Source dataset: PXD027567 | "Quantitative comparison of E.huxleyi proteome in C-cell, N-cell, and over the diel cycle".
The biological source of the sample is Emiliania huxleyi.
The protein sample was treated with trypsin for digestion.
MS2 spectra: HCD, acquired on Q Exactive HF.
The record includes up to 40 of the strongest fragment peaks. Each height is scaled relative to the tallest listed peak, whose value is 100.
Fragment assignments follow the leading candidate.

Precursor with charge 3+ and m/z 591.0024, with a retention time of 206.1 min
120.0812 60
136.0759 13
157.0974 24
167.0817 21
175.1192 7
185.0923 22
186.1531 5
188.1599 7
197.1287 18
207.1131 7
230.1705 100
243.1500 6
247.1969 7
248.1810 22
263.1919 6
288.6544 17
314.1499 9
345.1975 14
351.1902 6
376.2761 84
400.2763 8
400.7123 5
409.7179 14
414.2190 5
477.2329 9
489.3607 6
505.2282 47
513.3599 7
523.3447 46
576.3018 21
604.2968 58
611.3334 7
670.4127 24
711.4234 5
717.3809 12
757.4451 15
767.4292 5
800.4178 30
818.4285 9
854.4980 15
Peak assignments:
immonium F 120.0812
internal-PS-28 157.0974
internal-PS-18 167.0817
internal-PS 185.0923
internal-VP 197.1287
intact tag 230.1705
b1 345.1975
y1 376.2761
a2 477.2329
b2 505.2282
y2 523.3447
a3 576.3018
b3 604.2968
y3 670.4127
b4 717.3809
y4 757.4451
b5-18 800.4178
b5 818.4285
y5 854.4980
Rank 1: (tmt)-DC(cam)VITVPSFFK(tmt)
Match probability: 0.99
Not ruled out: none
Molecular formula: C77[13C]8H133N15[15N]2O21S
Bond coverage: 10 of 10
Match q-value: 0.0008
Protein: Uncharacterized protein (EHUX00137_LOCUS20819, A0A7S3SHF0)
Location: 172-182
Taxon: Emiliania huxleyi
Neutral mass: 1769.985 Da
Order not fixed by the main ion series: none